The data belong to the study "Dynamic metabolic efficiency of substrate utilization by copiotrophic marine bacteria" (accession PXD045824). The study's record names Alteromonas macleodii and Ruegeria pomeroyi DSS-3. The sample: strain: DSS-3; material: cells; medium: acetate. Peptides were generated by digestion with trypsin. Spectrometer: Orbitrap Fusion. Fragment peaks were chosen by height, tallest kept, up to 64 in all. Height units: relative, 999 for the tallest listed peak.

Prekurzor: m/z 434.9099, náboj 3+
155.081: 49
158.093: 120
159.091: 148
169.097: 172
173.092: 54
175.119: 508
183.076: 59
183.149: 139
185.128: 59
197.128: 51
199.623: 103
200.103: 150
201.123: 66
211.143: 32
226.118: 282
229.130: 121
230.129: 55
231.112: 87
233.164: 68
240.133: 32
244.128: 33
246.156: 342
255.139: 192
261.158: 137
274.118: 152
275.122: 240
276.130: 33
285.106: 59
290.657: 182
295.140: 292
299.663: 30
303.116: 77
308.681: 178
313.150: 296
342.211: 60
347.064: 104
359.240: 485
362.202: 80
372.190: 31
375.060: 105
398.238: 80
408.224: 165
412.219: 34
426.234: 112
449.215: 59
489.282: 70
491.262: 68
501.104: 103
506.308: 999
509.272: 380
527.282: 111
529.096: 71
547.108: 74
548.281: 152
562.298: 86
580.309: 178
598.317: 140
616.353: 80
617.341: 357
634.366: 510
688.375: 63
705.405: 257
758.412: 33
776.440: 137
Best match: PAGSITAAQFLAR
Probability: 99%
PTMs: none
Chemical formula: C58H95N17O17
Mass error: -1.0 ppm
Backbone bonds with an ion: 11 of 12
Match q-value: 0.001
From protein: Probable cytosol aminopeptidase (pepA, Q5LQN5)
Protein's organism: Ruegeria pomeroyi
Observed mass: 1301.708 Da
Residues the ladder does not order: P1-A2
Interpreted peaks:
155.081 int TA-H2O
158.093 y1-NH3
169.097 b2
173.092 int TA
175.119 y1
185.128 int LA
200.103 int AQ
201.123 int SI
226.118 b3
229.130 y2-NH3
233.164 int FL-CO
244.128 int TAA
246.156 y2
261.158 int FL
295.140 b4-H2O
313.150 b4
342.211 y3-NH3
359.240 y3
372.190 int TAAQ
398.238 a5
408.224 b5-H2O
426.234 b5
489.282 y4-NH3
506.308 y4
509.272 b6-H2O
527.282 b6
580.309 b7-H2O
598.317 b7
617.341 y5-NH3
634.366 y5
688.375 y6-NH3
705.405 y6
776.440 y7